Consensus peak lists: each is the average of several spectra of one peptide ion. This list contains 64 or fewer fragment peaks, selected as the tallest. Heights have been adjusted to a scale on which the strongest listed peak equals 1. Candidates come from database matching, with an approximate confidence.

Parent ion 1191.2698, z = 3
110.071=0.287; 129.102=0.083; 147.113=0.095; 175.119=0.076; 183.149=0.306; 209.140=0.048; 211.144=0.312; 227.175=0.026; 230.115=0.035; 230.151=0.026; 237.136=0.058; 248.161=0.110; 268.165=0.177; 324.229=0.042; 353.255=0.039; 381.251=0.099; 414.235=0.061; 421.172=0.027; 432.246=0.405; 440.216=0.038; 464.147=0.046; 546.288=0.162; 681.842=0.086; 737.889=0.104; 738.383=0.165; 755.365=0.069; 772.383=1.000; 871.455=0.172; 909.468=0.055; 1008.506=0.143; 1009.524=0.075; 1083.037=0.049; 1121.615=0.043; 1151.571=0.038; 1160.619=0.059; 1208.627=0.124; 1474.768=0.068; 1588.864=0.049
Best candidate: LPLGN[+0.9840]ATQVQHLSDLLN[+0.9840]M[+15.9949]SDVVSLHVPENPSTK
Certainty: 90%
Lower-ranked matches: none close
Calculated mass: 3570.7876 Da
Protein's organism: Escherichia coli
Residues whose order the peaks leave open: L1-P2, N5-H11, L12-D14, L16-V22, P27-E28, P30-S31
Marked peaks:
- y7, 772.383
- y4, 432.246
- b2, 211.144
- a2, 183.149
- immonium H, 110.071
- int PLG, 268.165
- y8, 871.455
- b14²⁺, 738.383
- y5, 546.288
- y9, 1008.506
- y11, 1208.627
- y2, 248.161
- b4, 381.251
- y1, 147.113
- y1-H2O, 129.102
- y9+i, 1009.524
- y7-NH3, 755.365
- y4-H2O, 414.235
- b11, 1160.619
- int HV, 237.136
- b15, 1588.864
- int HV-CO, 209.140
- y10, 1121.615
- b3, 324.229
- a4, 353.255
- int VPEN, 440.216
- int TQ, 230.115
- y2-H2O, 230.151
- int LL, 227.175

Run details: Sampled organism(s): Escherichia coli. The fragmentation method was HCD.